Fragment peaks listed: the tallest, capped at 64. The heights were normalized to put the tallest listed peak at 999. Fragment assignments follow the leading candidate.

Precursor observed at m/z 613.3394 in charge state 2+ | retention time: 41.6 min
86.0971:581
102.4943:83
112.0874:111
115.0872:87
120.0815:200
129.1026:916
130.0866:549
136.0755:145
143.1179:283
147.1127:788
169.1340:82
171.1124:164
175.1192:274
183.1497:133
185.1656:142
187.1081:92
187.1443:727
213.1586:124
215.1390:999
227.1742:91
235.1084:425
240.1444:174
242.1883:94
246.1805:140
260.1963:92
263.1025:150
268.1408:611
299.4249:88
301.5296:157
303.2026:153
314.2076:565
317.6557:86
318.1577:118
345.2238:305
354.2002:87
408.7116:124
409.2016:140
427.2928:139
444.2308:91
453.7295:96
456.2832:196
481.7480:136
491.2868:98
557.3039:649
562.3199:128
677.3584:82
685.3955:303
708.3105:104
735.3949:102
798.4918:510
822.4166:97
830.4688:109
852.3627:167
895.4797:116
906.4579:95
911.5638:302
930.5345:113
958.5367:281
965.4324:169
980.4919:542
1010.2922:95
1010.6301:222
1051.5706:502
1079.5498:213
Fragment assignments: 147.1127 y1 +K, 246.1805 y2 +V, 303.2026 y3 +G, 491.2868 y5 +ST, 562.3199 y6 +A, 958.5367 y9 +PLW, 268.1408 b2 +(-17.03)-QR, 735.3949 b6, 822.4166 b7 +S, 980.4919 b9 +TG, 129.1026 y1-H2O, 130.0866 y1-NH3, 906.4579 b8-NH3, 453.7295 b8-NH3++, 481.7480 b9-H2O++, 240.1444 a2, 86.0971 imm(L/I), 112.0874 imm(R-NH3)
Possible sequences:
- (-17.03)-QRPLWASTGVK (confidence 99%)
Modifications: cyclisation to pyroglutamate on the N-terminus; Formula: C56H88N16O15; Precursor error: +2.2 ppm; Protein's organism: Streptomyces peucetius; Precursor neutral mass: 1224.664 Da; Stretches of unproven order: Q1-R2, P3-W5
Probably co-isolated: TLVLLKPDAVR (2+), giving 175.1192 y1, 215.1390 b2, 314.2076 b3, 345.2238 y3, 427.2928 b4, 557.3039 y5, 685.3955 y6, 911.5638 y8, 1010.6301 y9

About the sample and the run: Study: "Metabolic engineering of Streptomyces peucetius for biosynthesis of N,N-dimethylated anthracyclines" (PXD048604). The sample analysed here came from Streptomyces peucetius subsp. caesius. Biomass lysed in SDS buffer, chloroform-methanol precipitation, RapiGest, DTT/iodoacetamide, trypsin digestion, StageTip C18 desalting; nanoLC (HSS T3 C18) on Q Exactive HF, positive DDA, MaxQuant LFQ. Peptides were produced with trypsin as the protease. Peptides were fragmented with HCD and the spectra were recorded on Q Exactive HF.